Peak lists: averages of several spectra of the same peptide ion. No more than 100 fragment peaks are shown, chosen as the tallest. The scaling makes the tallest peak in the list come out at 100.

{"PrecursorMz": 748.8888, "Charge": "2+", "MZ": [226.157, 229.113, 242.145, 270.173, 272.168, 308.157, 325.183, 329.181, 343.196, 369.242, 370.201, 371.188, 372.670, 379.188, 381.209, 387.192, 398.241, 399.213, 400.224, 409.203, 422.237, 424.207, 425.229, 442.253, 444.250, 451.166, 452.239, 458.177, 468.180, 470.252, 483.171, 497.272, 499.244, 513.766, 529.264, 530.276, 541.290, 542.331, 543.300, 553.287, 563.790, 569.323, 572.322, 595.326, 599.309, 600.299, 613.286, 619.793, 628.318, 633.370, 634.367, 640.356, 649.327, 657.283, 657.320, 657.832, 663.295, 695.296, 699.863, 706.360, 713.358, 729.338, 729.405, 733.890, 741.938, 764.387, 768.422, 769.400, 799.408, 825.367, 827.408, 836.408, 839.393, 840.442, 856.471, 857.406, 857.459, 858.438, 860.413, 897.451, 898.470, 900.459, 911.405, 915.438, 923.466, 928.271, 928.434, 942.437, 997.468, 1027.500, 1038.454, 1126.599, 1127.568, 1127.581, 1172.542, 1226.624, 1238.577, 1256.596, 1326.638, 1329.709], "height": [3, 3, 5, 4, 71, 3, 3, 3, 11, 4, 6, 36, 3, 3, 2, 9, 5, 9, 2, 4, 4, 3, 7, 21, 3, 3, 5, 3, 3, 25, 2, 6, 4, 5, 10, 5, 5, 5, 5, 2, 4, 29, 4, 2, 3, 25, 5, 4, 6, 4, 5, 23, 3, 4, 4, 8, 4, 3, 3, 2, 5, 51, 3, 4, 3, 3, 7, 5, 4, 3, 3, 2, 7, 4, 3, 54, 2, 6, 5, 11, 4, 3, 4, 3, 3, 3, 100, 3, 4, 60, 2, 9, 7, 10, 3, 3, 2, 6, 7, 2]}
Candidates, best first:
#1 AVAEVVAQEAAADPR (0.99)
Share of listed intensity explained: 69%
Bonds covered: 12 of 14
Peaks accounted for: 272.168 [y2 +PR], 387.192 [y3 +D], 529.264 [y5 +AA], 600.299 [y6 +A], 729.338 [y7 +E], 857.406 [y8 +Q], 928.434 [y9 +A], 1027.500 [y10 +V], 563.790 [y11^2 +V], 628.318 [y12^2 +E], 1326.638 [y13 +A], 713.358 [y14^2 +V], 242.145 [b3 +AVA], 371.188 [b4 +E], 470.252 [b5 +V], 569.323 [b6 +V], 640.356 [b7 +A], 768.422 [b8 +Q], 897.451 [b9 +E], 839.393 [y8-H2O], 911.405 [y9-NH3], 1238.577 [y12-NH3], 619.793 [y12-NH3^2], 452.239 [b5-H2O], 343.196 [a4], 442.253 [a5], 229.113 [EV internal], 270.173 [VVA internal], 399.213 [VAEV internal], 530.276 [y5 13C]

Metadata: The biological material was derived from Zea mays. Frag. method: CID.